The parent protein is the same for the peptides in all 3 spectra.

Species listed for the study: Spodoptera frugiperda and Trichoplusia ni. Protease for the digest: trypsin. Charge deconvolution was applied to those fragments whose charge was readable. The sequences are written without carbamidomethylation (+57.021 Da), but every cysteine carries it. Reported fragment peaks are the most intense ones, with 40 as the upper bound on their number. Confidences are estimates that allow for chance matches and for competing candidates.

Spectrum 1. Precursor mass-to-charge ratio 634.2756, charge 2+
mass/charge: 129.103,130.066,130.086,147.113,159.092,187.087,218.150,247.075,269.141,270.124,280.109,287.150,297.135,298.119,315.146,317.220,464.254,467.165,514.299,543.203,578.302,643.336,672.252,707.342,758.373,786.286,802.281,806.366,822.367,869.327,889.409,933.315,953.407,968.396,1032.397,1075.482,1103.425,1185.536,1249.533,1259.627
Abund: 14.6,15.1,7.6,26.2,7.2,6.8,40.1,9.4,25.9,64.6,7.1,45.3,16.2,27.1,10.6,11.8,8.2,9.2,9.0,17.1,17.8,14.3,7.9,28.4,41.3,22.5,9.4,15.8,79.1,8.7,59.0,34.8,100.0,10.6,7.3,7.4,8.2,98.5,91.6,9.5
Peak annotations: y1 +K 147.113; y2 +A 218.150; y3 +V 317.220; y4 +M(+15.99) 464.254; y5 +N 578.302; y6 +E 707.342; y7 +D 822.367; y8 +M 953.407; b2 +QW 315.146; y1-H2O 129.103; y1-NH3 130.086; y5-CH4SO 514.299; y7-CH4SO 758.373; y8-CH4SO 889.409; b2-H2O 297.135; b2-NH3 298.119; b4-H2O 543.203; b5-H2O 672.252; b6-H2O 786.286; b7-H2O 933.315; b8-H2O 1032.397; b9-H2O 1103.425; a2 287.150; internal-MD 247.075; W immonium 159.092
Candidate peptides:
* QWMDENM(+15.99)VAK [0.99]

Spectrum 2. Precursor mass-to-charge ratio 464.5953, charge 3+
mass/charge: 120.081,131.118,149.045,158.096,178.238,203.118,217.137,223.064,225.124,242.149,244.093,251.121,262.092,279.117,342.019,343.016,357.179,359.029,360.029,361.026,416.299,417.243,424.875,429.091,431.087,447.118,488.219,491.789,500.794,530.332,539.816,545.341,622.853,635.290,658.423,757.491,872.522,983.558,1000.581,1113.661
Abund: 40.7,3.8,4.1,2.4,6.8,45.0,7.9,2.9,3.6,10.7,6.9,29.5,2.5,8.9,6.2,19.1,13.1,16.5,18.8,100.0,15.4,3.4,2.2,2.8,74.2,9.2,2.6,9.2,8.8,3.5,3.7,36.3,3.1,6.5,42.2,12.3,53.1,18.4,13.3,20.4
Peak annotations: y3 +LRK 416.299; y4 +E 545.341; y5 +I 658.423; y6 +V 757.491; y7 +D 872.522; y8 +Q 1000.581; y8++ 500.794; y9 +L 1113.661; y10++ +M 622.853; b2 +FM 279.117; b5 +LQD 635.290; y8-NH3 983.558; y8-H2O++ 491.789; a2 251.121; internal-LQ 242.149; internal-QD 244.093; internal-LQD 357.179; internal-MLQD 488.219; F immonium 120.081
Candidate peptides:
* FMLQDVIELRK [0.99]

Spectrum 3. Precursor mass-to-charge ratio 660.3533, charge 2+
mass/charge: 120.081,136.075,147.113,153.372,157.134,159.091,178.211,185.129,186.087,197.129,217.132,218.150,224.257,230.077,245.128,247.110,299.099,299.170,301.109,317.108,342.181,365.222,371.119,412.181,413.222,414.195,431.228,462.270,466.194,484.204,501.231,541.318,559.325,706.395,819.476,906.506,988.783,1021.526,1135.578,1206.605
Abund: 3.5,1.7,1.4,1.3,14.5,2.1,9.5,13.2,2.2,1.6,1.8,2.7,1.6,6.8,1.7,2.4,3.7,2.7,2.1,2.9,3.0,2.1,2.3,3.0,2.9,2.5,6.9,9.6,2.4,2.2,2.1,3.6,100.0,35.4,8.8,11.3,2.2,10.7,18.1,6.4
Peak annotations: y1 +K 147.113; y2 +A 218.150; y3 +F 365.222; y4 +P 462.270; y5 +P 559.325; y6 +F 706.395; y7 +L 819.476; y8 +S 906.506; y9 +D 1021.526; y10 +N 1135.578; y11 +A 1206.605; b2 +LA 185.129; b3 +N 299.170; b4 +D 414.195; b5 +S 501.231; b5-NH3 484.204; a2 157.134; internal-AN 186.087; internal-FP-CO 217.132; internal-ND 230.077; internal-FP 245.128; internal-NDS-H2O 299.099; internal-NDS 317.108; internal-FPP 342.181; internal-PPFA 413.222; F immonium 120.081
Candidate peptides:
* LANDSLFPPFAK [0.99]

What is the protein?
Eukaryotic translation initiation factor 4 gamma 3 isoform X1 (LOC113495640, A0A7E5VPR5, Trichoplusia ni).